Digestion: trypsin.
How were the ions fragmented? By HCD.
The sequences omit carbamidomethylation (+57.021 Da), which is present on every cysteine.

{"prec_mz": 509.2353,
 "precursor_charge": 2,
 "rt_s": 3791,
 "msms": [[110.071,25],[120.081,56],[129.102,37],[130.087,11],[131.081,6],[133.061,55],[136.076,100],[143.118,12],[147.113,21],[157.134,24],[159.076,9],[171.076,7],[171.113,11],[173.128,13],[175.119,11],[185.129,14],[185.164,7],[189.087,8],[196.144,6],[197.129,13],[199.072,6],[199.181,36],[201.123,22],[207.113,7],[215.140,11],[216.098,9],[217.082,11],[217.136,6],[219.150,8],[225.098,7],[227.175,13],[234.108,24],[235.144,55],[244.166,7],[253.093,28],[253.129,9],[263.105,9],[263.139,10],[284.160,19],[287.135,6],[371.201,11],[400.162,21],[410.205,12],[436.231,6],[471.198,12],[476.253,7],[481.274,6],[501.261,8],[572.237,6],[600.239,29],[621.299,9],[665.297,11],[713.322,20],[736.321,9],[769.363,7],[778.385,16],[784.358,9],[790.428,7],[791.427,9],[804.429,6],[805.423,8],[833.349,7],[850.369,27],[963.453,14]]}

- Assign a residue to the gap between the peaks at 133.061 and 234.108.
  The interval measures 101.047 and matches threonine (T), residue mass 101.048.

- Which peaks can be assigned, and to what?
  imm(H) at 110.071, imm(F) at 120.081, y1 at 133.061, y2-H2O at 216.098, y2-NH3 at 217.082, a2 at 225.098, y2 at 234.108, b2 at 253.093, y3-H2O at 287.135, b3 at 400.162, b4 at 471.198, b5 at 600.239, b6 at 713.322, b7 at 784.358

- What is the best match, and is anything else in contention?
  DHFAELATN 0.99

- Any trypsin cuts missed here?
  Missed sites: 0.